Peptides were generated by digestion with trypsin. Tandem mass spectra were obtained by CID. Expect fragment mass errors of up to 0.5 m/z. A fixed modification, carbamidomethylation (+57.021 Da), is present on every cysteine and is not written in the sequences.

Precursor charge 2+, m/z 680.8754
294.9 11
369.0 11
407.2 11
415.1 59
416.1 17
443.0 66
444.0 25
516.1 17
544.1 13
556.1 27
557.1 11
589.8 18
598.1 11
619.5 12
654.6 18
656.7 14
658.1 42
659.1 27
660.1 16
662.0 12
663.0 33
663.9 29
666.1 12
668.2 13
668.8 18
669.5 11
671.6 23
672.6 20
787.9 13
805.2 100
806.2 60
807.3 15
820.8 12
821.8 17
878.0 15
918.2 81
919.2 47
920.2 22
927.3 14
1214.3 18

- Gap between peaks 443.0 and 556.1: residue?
  The interval measures 113.1 and matches leucine or isoleucine (L/I), residue mass 113.1.

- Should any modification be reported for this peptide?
  Yes, it carries cyclisation to pyroglutamate on the N-terminus.

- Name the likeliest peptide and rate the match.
  (-17.03)-QAFILFNHFLK - 99%

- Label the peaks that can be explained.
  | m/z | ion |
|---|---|
| 407.2 | y3 |
| 544.1 | y4 |
| 658.1 | y5 |
| 805.2 | y6 |
| 918.2 | y7 |
| 516.1 | y8 2+ |
| 589.8 | y9 2+ |
| 443.0 | b4 |
| 556.1 | b5 |
| 1214.3 | b10 |
| 415.1 | a4 |
| 671.6 | p-H2O 2+ |
| 444.0 | b4 M+1 |
| 557.1 | b5 M+1 |
| 806.2 | y6 M+1 |
| 919.2 | y7 M+1 |

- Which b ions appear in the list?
  b4, b5 and b10.

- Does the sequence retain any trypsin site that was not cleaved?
  Missed sites: 0.

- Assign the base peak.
  m/z 805.2 corresponds to y6, i.e. the last 6 residues (FNHFLK), charge 1+.